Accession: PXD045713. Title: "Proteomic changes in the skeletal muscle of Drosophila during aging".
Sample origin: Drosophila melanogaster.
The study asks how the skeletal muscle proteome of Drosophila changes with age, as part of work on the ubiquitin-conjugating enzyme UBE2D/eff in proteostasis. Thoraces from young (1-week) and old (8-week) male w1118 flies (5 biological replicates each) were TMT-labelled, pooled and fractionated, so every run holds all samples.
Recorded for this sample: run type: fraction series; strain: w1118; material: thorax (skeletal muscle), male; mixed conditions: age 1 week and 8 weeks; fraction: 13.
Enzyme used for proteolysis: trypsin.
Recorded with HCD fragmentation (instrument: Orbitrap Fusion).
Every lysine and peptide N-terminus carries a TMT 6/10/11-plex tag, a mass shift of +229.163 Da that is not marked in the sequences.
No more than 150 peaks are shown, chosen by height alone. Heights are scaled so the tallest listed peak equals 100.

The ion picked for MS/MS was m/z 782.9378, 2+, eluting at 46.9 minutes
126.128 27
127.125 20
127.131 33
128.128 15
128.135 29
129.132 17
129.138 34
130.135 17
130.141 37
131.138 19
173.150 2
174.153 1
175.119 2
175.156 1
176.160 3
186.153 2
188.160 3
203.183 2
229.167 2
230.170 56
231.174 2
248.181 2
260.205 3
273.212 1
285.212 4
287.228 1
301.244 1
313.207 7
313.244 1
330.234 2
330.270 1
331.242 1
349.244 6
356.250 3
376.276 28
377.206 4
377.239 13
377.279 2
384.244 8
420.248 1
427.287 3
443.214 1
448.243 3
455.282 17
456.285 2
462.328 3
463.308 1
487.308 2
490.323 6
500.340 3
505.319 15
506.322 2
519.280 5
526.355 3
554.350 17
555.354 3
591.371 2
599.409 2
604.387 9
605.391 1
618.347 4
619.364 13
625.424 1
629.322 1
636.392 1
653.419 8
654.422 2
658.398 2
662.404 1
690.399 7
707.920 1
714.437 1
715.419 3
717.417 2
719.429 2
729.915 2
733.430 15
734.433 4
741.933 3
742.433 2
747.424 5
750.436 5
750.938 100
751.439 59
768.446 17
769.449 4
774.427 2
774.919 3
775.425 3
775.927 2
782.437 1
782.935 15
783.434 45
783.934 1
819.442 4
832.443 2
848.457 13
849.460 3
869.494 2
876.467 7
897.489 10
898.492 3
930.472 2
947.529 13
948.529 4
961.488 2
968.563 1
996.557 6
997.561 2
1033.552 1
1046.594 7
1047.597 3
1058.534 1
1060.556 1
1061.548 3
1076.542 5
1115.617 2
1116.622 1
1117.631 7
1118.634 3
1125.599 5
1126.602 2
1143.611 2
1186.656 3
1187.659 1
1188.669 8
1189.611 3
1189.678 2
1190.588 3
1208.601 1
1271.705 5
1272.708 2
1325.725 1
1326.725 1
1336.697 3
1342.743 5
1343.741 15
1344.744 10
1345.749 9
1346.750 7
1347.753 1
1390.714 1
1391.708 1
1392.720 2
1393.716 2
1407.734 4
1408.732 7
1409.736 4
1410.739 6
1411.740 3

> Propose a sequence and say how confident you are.
1. M[Oxidation]AAVVDEVEK [99%]

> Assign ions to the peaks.
126.128 [tag reporter]; 127.125 [tag reporter]; 127.131 [tag reporter]; 128.128 [tag reporter]; 128.135 [tag reporter]; 129.132 [tag reporter]; 129.138 [tag reporter]; 130.135 [tag reporter]; 130.141 [tag reporter]; 131.138 [tag reporter]; 230.170 [tag ion]; 231.174 [tag ion 13C]; 376.276 [y1]; 377.206 [b1]; 377.279 [y1 13C]; 384.244 [b2-64]; 420.248 [a2]; 443.214 [int. VVDE]; 448.243 [b2]; 455.282 [b3-64]; 456.285 [b3-64 13C]; 487.308 [y2-18]; 505.319 [y2]; 506.322 [y2 13C]; 519.280 [b3]; 554.350 [b4-64]; 555.354 [b4-64 13C]; 604.387 [y3]; 605.391 [y3 13C]; 618.347 [b4]; 653.419 [b5-64]; 654.422 [b5-64 13C]; 715.419 [y4-18]; 717.417 [b5]; 733.430 [y4]; 734.433 [y4 13C]; 750.938 [p-64^2]; 751.439 [p-64^2 13C]; 768.446 [b6-64]; 769.449 [b6-64 13C]; 774.427 [p-17^2]; 782.935 [p^2]; 832.443 [b6]; 848.457 [y5]; 849.460 [y5 13C]; 897.489 [b7-64]; 898.492 [b7-64 13C]; 947.529 [y6]; 948.529 [y6 13C]; 961.488 [b7]; 996.557 [b8-64]; 997.561 [b8-64 13C]; 1046.594 [y7]; 1047.597 [y7 13C]; 1060.556 [b8]; 1117.631 [y8]; 1118.634 [y8 13C]; 1125.599 [b9-64]; 1126.602 [b9-64 13C]; 1188.669 [y9]; 1189.678 [y9 13C]

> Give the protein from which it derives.
AT19154p (Scox, Q9VMX4), residues 124 to 133.

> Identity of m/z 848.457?
The peak at m/z 848.457 comes from y5, that is, the last 5 residues (DEVEK), charge 1+.

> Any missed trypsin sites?
Zero missed sites.

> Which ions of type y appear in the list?
y1, y2, y3, y4, y5, y6, y7, y8 and y9.